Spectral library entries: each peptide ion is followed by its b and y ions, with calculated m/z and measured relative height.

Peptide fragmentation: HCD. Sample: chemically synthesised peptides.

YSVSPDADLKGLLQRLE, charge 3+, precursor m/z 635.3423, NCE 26
{777.9279, 1.00} = y14^2+
{734.4119, 0.91} = y13^2+
{827.4622, 0.78} = y15^2+
{870.9781, 0.50} = y16^2+
{251.1026, 0.29} = b2
{535.3400, 0.10} = y9^2+
{628.3721, 0.08} = y11^2+
{685.8856, 0.08} = y12^2+
{437.2031, 0.07} = b4
{658.3882, 0.05} = y5
{545.3042, 0.04} = y4
{956.5887, 0.04} = y8
{1069.6729, 0.03} = y9
{350.1711, 0.03} = b3
{478.7980, 0.02} = y8^2+
{417.2456, 0.02} = y3
{771.4723, 0.02} = y6
{592.8535, 0.01} = y10^2+
{835.3469, 0.01} = b8
{1184.6997, 0.01} = y10

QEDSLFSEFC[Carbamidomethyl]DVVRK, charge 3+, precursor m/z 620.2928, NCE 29
{643.8135, 1.00} = y10^2+
{570.2793, 0.55} = y9^2+
{801.3851, 0.33} = y13^2+
{700.3556, 0.30} = y11^2+
{776.4083, 0.28} = y6
{743.8716, 0.22} = y12^2+
{616.3777, 0.19} = y5
{923.4767, 0.19} = y7
{462.2420, 0.18} = y7^2+
{1139.5514, 0.15} = y9
{147.1128, 0.12} = y1
{526.7633, 0.09} = y8^2+
{303.2139, 0.08} = y2
{865.9064, 0.07} = y14^2+
{1052.5193, 0.06} = y8
{388.7078, 0.06} = y6^2+
{501.3507, 0.05} = y4
{1286.6198, 0.04} = y10
{402.2823, 0.03} = y3
{251.1790, 0.02} = y4^2+

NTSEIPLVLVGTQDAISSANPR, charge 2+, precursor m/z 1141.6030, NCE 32
{1216.5917, 1.00} = y12
{1738.9221, 0.92} = b17
{1737.9493, 0.89} = y17
{1428.7441, 0.67} = y14
{432.1725, 0.66} = b4
{216.0979, 0.49} = b2
{1315.6600, 0.47} = y13
{815.4370, 0.34} = y8
{631.3158, 0.23} = y6
{545.2566, 0.19} = b5
{1159.5702, 0.18} = y11
{272.1717, 0.18} = y2
{1527.8125, 0.15} = y15
{854.4618, 0.13} = b8
{930.4639, 0.13} = y9
{1058.5225, 0.12} = y10
{544.2838, 0.08} = y5
{744.3999, 0.07} = y7
{386.2146, 0.07} = y3
{755.3934, 0.06} = b7
{642.3093, 0.05} = b6
{457.2518, 0.05} = y4
{175.1190, 0.04} = y1
{1640.8966, 0.04} = y16
{303.1299, 0.04} = b3
{967.5459, 0.04} = b9
{869.4783, 0.04} = y17^2+
{1066.6143, 0.03} = b10
{1851.0334, 0.02} = y18
{658.3337, 0.02} = y13^2+

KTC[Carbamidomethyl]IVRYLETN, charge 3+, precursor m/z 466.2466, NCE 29
{133.0608, 1.00} = y1
{582.3157, 0.91} = b9^2+
{632.8395, 0.57} = b10^2+
{517.7944, 0.56} = b8^2+
{461.2524, 0.23} = b7^2+
{234.1084, 0.22} = y2
{379.7207, 0.08} = b6^2+
{503.2646, 0.08} = b4
{230.1499, 0.05} = b2
{390.1806, 0.04} = b3
{1163.6241, 0.04} = b9
{758.4341, 0.02} = b6
{1034.5815, 0.02} = b8

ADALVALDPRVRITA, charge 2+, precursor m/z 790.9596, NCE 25
{406.7587, 1.00} = y7^2+
{812.5101, 0.66} = y7
{697.9276, 0.48} = y13^2+
{769.4091, 0.36} = b8
{470.2609, 0.12} = b5
{755.4410, 0.11} = y14^2+
{541.2980, 0.07} = b6
{746.4357, 0.07} = b14^2+
{654.3821, 0.07} = b7
{371.1925, 0.06} = b4
{258.1085, 0.03} = b3
{639.3699, 0.03} = b12^2+
{556.3328, 0.02} = y10^2+
{927.5370, 0.02} = y8
{695.9119, 0.02} = b13^2+
{1111.6582, 0.01} = y10
{662.4090, 0.01} = y12^2+
{520.8142, 0.01} = y9^2+
{187.0713, 0.01} = b2
{605.8669, 0.01} = y11^2+
{460.2878, 0.01} = y4
{191.1026, 0.01} = y2

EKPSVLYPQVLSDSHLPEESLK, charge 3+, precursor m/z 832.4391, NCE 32
{839.9360, 1.00} = y15^2+
{702.3668, 0.79} = y6
{921.4677, 0.33} = y16^2+
{1241.6008, 0.24} = y11
{1678.8646, 0.23} = y15
{840.9332, 0.22} = b15^2+
{1119.5863, 0.18} = y20^2+
{815.4509, 0.18} = y7
{1354.6849, 0.17} = y12
{1039.5419, 0.15} = y9
{147.1128, 0.14} = y1
{347.2289, 0.12} = y3
{978.0096, 0.11} = y17^2+
{258.1448, 0.10} = b2
{476.2715, 0.09} = y4
{1154.5688, 0.09} = y10
{952.5098, 0.09} = y8
{1453.7533, 0.09} = y13
{817.4454, 0.08} = b7
{260.1969, 0.07} = y2
{727.3803, 0.07} = y13^2+
{677.8461, 0.06} = y12^2+
{520.2745, 0.06} = y9^2+
{1680.8591, 0.06} = b15
{1071.0599, 0.05} = y19^2+
{621.3041, 0.05} = y11^2+
{1042.5568, 0.03} = b9
{1581.8119, 0.02} = y14
{1027.5438, 0.02} = y18^2+

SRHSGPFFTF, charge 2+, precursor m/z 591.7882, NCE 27
{166.0863, 1.00} = y1
{458.7249, 0.73} = b8^2+
{267.1339, 0.58} = y2
{769.3740, 0.57} = b7
{916.4424, 0.54} = b8
{385.1906, 0.50} = b7^2+
{509.2487, 0.44} = b9^2+
{1017.4901, 0.24} = b9
{525.2528, 0.21} = b5
{468.2314, 0.12} = b4
{381.1993, 0.10} = b3
{244.1404, 0.08} = b2
{658.3235, 0.06} = y5
{311.6564, 0.04} = b6^2+
{939.4359, 0.04} = y8
{414.2024, 0.03} = y3
{715.3450, 0.03} = y6

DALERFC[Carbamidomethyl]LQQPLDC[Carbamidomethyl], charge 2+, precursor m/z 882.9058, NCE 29
{504.2122, 1.00} = y4
{1261.5994, 0.77} = b10
{294.0754, 0.49} = y2
{1133.5408, 0.28} = b9
{179.0485, 0.15} = y1
{1005.4822, 0.14} = b8
{892.3982, 0.09} = b7
{1471.7362, 0.09} = b12
{632.2708, 0.08} = y5
{631.3033, 0.08} = b10^2+
{407.1595, 0.07} = y3
{585.2991, 0.06} = b5
{567.2740, 0.05} = b9^2+
{732.3675, 0.04} = b6
{1586.7632, 0.04} = b13
{679.8297, 0.03} = b11^2+
{187.0713, 0.03} = b2
{300.1554, 0.02} = b3
{503.2448, 0.02} = b8^2+
{760.3294, 0.01} = y6
{446.7027, 0.01} = b7^2+
{1336.6136, 0.01} = y10
{1465.6562, 0.01} = y11
{873.4135, 0.01} = y7
{429.1980, 0.01} = b4
{736.3718, 0.01} = b12^2+

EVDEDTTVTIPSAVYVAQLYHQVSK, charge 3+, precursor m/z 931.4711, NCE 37
{1073.5739, 1.00} = y9
{598.3307, 0.98} = y5
{761.3940, 0.69} = y6
{1335.7056, 0.67} = y11
{1689.8959, 0.51} = y15
{234.1448, 0.51} = y2
{1172.6422, 0.46} = y10
{461.2718, 0.45} = y4
{229.1183, 0.42} = b2
{1002.5367, 0.41} = y8
{874.4781, 0.37} = y7
{147.1128, 0.35} = y1
{845.4516, 0.33} = y15^2+
{344.1452, 0.33} = b3
{333.2133, 0.21} = y3
{1434.7739, 0.15} = y12
{588.2148, 0.12} = b5
{1230.6001, 0.12} = b22^2+
{473.1878, 0.10} = b4
{1592.8431, 0.10} = y14
{689.2625, 0.07} = b6
{753.4092, 0.07} = y13^2+
{1505.8110, 0.07} = y13
{668.3564, 0.07} = y11^2+
{796.9252, 0.06} = y14^2+
{901.9936, 0.06} = y16^2+
{537.2905, 0.05} = y9^2+